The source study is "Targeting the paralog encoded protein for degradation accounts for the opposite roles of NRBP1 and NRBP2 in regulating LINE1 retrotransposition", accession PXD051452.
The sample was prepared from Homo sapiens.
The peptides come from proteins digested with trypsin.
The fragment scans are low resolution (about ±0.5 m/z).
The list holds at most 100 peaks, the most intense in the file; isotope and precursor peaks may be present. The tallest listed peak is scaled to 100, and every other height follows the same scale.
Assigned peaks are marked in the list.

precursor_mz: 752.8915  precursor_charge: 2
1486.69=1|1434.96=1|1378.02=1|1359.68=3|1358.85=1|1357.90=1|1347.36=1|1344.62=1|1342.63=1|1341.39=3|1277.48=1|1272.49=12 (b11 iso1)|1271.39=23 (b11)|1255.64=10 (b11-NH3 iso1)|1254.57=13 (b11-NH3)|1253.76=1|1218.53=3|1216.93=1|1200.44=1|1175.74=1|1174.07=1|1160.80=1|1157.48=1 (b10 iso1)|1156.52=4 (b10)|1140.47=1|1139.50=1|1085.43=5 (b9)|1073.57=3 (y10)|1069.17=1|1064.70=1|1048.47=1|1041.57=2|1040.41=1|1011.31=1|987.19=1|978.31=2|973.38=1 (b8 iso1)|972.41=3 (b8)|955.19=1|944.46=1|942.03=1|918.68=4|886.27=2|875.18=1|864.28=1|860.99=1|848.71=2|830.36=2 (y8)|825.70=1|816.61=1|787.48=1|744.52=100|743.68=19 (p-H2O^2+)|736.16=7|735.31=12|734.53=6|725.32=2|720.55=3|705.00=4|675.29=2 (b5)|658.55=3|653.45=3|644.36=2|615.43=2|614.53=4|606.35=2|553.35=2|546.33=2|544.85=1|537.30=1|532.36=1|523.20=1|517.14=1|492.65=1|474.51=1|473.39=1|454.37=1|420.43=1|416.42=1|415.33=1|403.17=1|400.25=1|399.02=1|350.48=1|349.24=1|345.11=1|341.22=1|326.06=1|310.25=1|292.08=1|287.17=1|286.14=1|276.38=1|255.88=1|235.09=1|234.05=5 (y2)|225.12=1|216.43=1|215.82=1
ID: W(diox)NVSRPSLLADSK
Estimated confidence: 0.85
Also possible: none
Formula: C65H105N19O22; Error: +0.2 ppm; Cleavages seen: 6 of 12; From protein: Pre-mRNA-processing-splicing factor 8 (PRPF8, Q6P2Q9); Residues: 1637-1649; Organism: Homo sapiens; Stretches of unproven order: W1-V3, S4-R5, P6-L8, S12-K13